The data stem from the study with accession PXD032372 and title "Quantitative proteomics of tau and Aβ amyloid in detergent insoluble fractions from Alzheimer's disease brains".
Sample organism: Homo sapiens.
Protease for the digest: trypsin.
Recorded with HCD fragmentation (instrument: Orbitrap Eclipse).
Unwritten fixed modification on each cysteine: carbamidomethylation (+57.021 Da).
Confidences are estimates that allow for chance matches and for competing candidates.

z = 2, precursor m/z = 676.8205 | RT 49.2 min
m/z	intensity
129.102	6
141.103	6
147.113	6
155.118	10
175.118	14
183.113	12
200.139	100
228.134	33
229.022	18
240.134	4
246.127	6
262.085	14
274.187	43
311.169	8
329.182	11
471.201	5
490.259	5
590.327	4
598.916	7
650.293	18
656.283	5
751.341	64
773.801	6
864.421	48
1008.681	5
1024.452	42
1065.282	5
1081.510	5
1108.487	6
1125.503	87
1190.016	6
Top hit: NITCITCTDVR, 99%
Modifications: only the fixed ones; Monoisotopic mass: 1351.6224 Da; Error: +3.0 ppm; Protein match: E3 ubiquitin-protein ligase parkin (PRKN, O60260); Organism: Homo sapiens; Observed mass: 1351.626 Da; Residues whose order the peaks leave open: N1-I2, T8-D9
What each peak is:
| m/z | ion |
|---|---|
| 200.139 | a(2) |
| 1125.503 | y(9) |
| 751.341 | y(6) |
| 864.421 | y(7) |
| 274.187 | y(2) |
| 1024.452 | y(8) |
| 228.134 | b(2) |
| 650.293 | y(5) |
| 262.085 | internal-TC |
| 175.118 | y(1) |
| 329.182 | b(3) |
| 311.169 | b(3)-18 |
| 471.201 | b(4)-18 |
| 490.259 | y(4) |